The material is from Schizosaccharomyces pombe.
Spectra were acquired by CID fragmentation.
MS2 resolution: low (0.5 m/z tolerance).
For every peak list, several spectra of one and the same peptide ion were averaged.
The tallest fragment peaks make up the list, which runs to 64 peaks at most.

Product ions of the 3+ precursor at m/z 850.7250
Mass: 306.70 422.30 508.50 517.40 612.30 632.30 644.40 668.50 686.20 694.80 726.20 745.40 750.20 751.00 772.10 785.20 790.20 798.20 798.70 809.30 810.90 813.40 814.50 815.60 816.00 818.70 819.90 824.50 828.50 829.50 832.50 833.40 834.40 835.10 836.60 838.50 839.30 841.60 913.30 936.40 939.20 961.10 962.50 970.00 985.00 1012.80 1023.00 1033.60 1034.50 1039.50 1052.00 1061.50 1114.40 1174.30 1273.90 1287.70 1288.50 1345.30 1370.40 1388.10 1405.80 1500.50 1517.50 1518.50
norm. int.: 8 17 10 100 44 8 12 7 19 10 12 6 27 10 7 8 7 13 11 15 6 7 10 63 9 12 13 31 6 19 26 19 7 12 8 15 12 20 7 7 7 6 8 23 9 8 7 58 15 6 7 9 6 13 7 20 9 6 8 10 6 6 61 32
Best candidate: C(+39.99)EPEDHYFLLTEPPLNPPENR (99%)
Backbone bonds with an ion: 9 of 20; Organism: Schizosaccharomyces pombe; Stretches of unproven order: C1-Y7, P14-L15, P17-R21
Peak labels:
m/z 612.30: y5
m/z 306.70: y5^2
m/z 726.20: y6
m/z 936.40: y8
m/z 1033.60: y9
m/z 517.40: y9^2
m/z 632.30: y11^2
m/z 745.40: y13^2
m/z 818.70: y14^2
m/z 1061.50: b8
m/z 1174.30: b9
m/z 1287.70: b10
m/z 644.40: b10^2
m/z 694.80: b11^2
m/z 1517.50: b12
m/z 970.00: b16^2
m/z 750.20: b12-H2O^2
m/z 798.70: b13-H2O^2
m/z 1034.50: y9 M+1
m/z 1288.50: b10 M+1
m/z 1518.50: b12 M+1